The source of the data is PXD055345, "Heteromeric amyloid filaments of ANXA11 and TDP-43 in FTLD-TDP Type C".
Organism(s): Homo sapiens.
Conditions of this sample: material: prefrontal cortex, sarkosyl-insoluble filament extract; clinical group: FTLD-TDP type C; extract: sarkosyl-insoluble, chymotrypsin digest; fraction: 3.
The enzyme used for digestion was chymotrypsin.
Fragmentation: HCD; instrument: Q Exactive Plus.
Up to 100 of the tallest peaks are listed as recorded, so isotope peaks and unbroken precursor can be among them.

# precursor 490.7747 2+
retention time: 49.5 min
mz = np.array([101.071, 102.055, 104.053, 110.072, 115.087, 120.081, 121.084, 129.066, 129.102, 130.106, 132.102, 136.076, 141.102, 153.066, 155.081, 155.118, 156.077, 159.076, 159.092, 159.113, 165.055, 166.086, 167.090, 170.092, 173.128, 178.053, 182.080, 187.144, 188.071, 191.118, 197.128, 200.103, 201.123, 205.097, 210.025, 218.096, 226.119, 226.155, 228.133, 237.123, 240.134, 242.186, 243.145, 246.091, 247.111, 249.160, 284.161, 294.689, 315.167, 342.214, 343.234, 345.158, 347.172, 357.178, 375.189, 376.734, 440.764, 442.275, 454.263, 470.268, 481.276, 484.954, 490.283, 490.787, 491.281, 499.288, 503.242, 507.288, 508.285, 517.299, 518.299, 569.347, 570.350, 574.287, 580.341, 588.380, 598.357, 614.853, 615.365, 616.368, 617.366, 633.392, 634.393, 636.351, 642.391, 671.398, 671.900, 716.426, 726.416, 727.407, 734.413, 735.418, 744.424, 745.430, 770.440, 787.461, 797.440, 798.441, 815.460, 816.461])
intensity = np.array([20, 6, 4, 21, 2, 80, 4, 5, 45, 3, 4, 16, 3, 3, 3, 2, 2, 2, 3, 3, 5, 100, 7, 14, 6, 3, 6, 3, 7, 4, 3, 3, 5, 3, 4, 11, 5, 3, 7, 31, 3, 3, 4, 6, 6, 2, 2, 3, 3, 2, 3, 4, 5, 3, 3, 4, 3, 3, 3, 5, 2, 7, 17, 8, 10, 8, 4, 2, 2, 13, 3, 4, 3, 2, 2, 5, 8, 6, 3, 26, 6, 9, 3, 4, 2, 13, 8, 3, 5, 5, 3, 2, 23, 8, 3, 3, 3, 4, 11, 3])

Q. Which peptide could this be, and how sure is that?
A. KLTSSVQAF
Reliability: 99%

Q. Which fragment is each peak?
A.
* 101.07 = immonium Q
* 120.08 = immonium F
* 121.08 = immonium F M+1
* 166.09 = y1+
* 167.09 = y1+ M+1
* 200.10 = internal QA
* 228.13 = internal VQ
* 237.12 = y2+
* 242.19 = b2+
* 315.17 = internal SVQ
* 343.23 = b3+
* 347.17 = y3-H2O+
* 375.19 = internal TSSV
* 499.29 = b5-H2O+
* 517.30 = b5+
* 518.30 = b5+ M+1
* 598.36 = b6-H2O+
* 616.37 = b6+
* 617.37 = b6+ M+1
* 716.43 = a7+
* 726.42 = b7-H2O+
* 744.42 = b7+
* 745.43 = b7+ M+1
* 787.46 = a8+
* 798.44 = b8-NH3+
* 815.46 = b8+
* 816.46 = b8+ M+1